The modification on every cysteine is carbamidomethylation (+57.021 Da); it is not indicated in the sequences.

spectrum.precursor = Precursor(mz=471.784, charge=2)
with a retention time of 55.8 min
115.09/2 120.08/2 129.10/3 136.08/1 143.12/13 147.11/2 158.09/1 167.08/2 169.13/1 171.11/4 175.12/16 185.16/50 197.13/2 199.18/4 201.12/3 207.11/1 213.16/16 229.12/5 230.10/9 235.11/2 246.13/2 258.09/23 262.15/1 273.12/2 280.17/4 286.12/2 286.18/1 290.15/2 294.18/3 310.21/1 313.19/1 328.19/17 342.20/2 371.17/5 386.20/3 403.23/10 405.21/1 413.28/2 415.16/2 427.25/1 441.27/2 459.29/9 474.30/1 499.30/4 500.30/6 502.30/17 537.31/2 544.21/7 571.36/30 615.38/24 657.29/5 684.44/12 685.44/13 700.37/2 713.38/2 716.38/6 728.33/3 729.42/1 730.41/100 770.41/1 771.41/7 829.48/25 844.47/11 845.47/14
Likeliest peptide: IVDLVLDR (very high)
PTMs: none
Chemical formula: C42H75N11O13
Explained intensity: 56%
Backbone bonds with an ion: 7 of 7
Measured neutral mass: 941.553 Da
Assigned peaks:
y_1-NH3	158.09
y_1	175.12
a_2	185.16
DL-CO internal	201.12
b_2	213.16
DL internal	229.12
y_2-NH3	273.12
y_2	290.15
b_3	328.19
y_3-NH3	386.20
y_3	403.23
a_4	413.28
VDLV internal	427.25
b_4	441.27
y_4	502.30
y_5	615.38
y_6-NH3	713.38
y_6	730.41
y_7	829.48

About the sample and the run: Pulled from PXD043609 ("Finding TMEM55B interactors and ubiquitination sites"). The sample derives from Homo sapiens. The sample: strain: U2OS; material: cells; genotype: overexpression of TMEM55B-GFP; extract: GFP immunoprecipitation, gel bands. Enzyme used for proteolysis: trypsin. Acquisition details: instrument Orbitrap Fusion Lumos, fragmentation HCD.